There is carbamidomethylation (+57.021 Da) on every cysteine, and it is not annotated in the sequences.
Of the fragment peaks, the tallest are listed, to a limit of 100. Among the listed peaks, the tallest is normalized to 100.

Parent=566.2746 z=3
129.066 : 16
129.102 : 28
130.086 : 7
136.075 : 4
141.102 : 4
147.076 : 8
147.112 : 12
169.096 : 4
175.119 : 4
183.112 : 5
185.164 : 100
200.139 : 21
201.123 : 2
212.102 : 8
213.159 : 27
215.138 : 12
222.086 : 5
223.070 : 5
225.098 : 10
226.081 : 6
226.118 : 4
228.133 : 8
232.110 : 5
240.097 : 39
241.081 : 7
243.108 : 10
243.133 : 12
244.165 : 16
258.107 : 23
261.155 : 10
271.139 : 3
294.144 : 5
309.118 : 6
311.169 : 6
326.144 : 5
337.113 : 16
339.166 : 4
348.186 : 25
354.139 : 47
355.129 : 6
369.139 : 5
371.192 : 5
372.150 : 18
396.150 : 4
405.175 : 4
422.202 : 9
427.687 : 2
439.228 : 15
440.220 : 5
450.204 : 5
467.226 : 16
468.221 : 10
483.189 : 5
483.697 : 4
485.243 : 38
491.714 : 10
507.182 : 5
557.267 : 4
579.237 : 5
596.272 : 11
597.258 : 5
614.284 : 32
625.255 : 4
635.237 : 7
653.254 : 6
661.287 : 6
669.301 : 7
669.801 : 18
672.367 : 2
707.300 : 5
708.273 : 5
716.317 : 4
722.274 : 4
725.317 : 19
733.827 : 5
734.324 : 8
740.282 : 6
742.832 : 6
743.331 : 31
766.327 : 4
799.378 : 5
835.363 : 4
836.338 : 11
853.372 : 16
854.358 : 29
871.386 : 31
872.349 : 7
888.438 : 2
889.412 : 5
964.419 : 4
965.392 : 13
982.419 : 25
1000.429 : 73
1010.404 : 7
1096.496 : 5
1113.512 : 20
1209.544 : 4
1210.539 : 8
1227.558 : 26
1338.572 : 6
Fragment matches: 129.102 is y1-18, 130.086 is y1-17, 147.112 is y1, 185.164 is a2, 200.139 is int. NI-28, 213.159 is b2, 215.138 is int. IE-28, 225.098 is int. HS, 228.133 is int. NI, 240.097 is int. EQ-18, 243.108 is int. QN, 243.133 is int. IE, 258.107 is int. EQ, 261.155 is y2, 348.186 is y3, 354.139 is int. EHS, 371.192 is int. IEQ, 372.150 is int. EQN, 396.150 is int. EEH, 427.687 is y7-17^2+, 468.221 is y4-17, 485.243 is y4, 491.714 is y8-18^2+, 596.272 is y5-18, 597.258 is y5-17, 614.284 is y5, 669.301 is y11-18^2+, 669.801 is y11-17^2+, 725.317 is y6-18, 733.827 is y12-18^2+, 734.324 is y12-17^2+, 742.832 is y12^2+, 743.331 is y6, 799.378 is y13^2+, 853.372 is y7-18, 854.358 is y7-17, 871.386 is y7, 982.419 is y8-18, 1000.429 is y8, 1096.496 is y9-17, 1113.512 is y9, 1209.544 is y10-18, 1210.539 is y10-17, 1227.558 is y10
Putative IDs:
#1 VIEQNIEQEEHSNK	99%
Share of listed intensity explained: 71%
Cleavages seen: 12 of 13
Source protein: STX1A (MEDL_1266, A0A8S3PPB4)
Location: 97-110
Observed mass: 1695.802 Da

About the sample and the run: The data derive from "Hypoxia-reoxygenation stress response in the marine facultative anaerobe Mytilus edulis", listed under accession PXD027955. The biological source of the sample is Mytilus edulis. Sample conditions: material: digestive gland mitochondria; extract: phosphoprotein enrichment; treatment: hypoxia-reoxygenation (10 min anoxia, 15 min reoxygenation). Protein cleavage by trypsin. MS instrument: Q Exactive.